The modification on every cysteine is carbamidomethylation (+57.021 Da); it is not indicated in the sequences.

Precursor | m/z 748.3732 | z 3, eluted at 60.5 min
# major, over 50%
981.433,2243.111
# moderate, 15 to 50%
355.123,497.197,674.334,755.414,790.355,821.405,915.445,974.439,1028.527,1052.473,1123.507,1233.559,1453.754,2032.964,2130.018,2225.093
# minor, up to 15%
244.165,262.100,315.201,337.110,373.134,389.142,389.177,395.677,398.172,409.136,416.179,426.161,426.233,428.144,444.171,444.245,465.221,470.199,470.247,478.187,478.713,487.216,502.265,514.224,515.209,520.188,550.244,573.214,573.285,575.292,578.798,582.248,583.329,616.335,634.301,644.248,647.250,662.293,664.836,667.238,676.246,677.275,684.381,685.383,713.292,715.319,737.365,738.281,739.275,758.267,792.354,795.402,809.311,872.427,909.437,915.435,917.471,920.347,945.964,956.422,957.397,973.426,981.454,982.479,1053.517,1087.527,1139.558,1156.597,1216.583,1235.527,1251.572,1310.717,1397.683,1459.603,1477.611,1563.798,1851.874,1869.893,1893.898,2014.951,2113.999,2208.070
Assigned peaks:
int. QPSL 426.233
y4+ 470.247
b4+ 502.265
y10++ 578.798
y5+ 583.329
a5+ 634.301
b5+ 662.293
int. PYQCQ 677.275
y6+ 684.381
y7+ 755.414
b6+ 790.355
y8+ 915.445
b8-H2O+ 956.422
b8+ 974.439
y9+ 1028.527
b9+ 1087.527
y10-NH3+ 1139.558
y10+ 1156.597
y13+ 1453.754
y14-H2O+ 1563.798
y16+ 1869.893
b16-NH3+ 1893.898
y17-H2O+ 2014.951
y17+ 2032.964
y18+ 2130.018
prec+ 2243.111
Best hit: LPYQCQPSLQLCATLHTGR 99%
Precursor error: -0.4 ppm
Backbone bonds with an ion: 14 of 18
Residues whose order the peaks leave open: P7-S8, H16-R19

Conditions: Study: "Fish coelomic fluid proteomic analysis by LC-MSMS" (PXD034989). Digestion enzyme: trypsin. MS instrument: timsTOF Pro.